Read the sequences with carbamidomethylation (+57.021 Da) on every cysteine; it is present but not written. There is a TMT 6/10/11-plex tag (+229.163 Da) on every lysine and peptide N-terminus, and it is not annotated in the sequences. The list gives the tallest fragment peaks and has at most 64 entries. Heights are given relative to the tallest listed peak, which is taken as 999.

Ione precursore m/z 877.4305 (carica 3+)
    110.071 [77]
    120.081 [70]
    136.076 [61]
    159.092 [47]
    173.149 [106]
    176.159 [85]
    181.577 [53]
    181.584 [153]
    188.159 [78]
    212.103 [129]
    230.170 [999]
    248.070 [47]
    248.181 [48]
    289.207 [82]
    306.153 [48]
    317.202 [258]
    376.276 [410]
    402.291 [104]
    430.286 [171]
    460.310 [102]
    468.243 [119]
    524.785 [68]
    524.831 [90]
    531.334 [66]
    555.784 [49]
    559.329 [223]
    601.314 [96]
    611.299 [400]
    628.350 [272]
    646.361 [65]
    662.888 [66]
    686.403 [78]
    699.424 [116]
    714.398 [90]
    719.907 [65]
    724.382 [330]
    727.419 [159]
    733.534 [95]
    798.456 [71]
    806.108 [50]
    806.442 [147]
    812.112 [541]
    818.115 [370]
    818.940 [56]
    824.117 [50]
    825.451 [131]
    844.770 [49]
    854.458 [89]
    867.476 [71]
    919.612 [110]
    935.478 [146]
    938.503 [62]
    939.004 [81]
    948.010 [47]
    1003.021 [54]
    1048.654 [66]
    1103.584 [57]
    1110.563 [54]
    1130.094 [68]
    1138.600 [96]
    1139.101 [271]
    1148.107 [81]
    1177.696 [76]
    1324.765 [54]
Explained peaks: y1 +K at 376.276, y2 +K at 733.534, y3 +W at 919.612, y3(2+) at 460.310, y4 +E at 1048.654, y4(2+) at 524.831, y5 +E at 1177.696, y6 +F at 1324.765, y6(2+) at 662.888, y7(2+) +N at 719.907, b1 +S at 317.202, b2 +I at 430.286, b3 +E at 559.329, y9-H3PO4(2+) at 818.940, y10-H3PO4(2+) at 854.458, b4-H3PO4 at 628.350, b5-H3PO4 at 727.419, b6-H3PO4 at 798.456, a1 at 289.207, a2 at 402.291, a3 at 531.334, precursor-H3PO4(3+) at 844.770, F immonium at 120.081, W immonium at 159.092, whole tag at 230.170
Suggested sequence: SIES(+79.97)VAS(+79.97)ENFEEWKK
Probability: 0.99
Modified residues: phosphorylation on S4 and phosphorylation on S7; Calculated monoisotopic mass: 2629.2687 Da; Error: +0.4 ppm; Intensity explained: 45%; Cleavages seen: 10 of 14; Taxon: Plasmodium falciparum; Order not fixed by the main ion series: S4-E8

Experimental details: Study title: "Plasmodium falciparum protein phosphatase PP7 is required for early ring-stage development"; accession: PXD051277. The analysed material came from Plasmodium falciparum 3D7. The study examines the role of the calcium-dependent phosphatase PP7 in asexual blood-stage Plasmodium falciparum using a rapamycin-inducible DiCre gene disruption line. Schizonts from vehicle (DMSO) and rapamycin-treated PP7-HA:loxP parasites (five replicates each) were pooled into one TMT10plex set for phosphoproteomics, so each run mixes both conditions. Saponin-lysed schizont pellets, urea lysis, LysC/trypsin digestion, TMT10plex labelling and pooling, SMOAC (TiO2 then Fe-NTA) phosphopeptide enrichment, basic reversed-phase fractionation; Orbitrap Eclipse with HCD MS2 or SPS-MS3 acquisition. The sample: strain: 3D7 DiCre PP7-HA:loxP; material: schizonts (saponin-lysed parasite pellet); medium: RPMI 1640 with Albumax II in human erythrocytes; extract: SMOAC phosphopeptide enrichment, basic reversed-phase fractionation; tmt channels: vehicle (DMSO) vs rapamycin-induced PP7 disruption, 5 each; fraction: fraction 4. Enzymatic digestion was performed using trypsin. Note that the data were acquired on Orbitrap Eclipse with HCD fragmentation.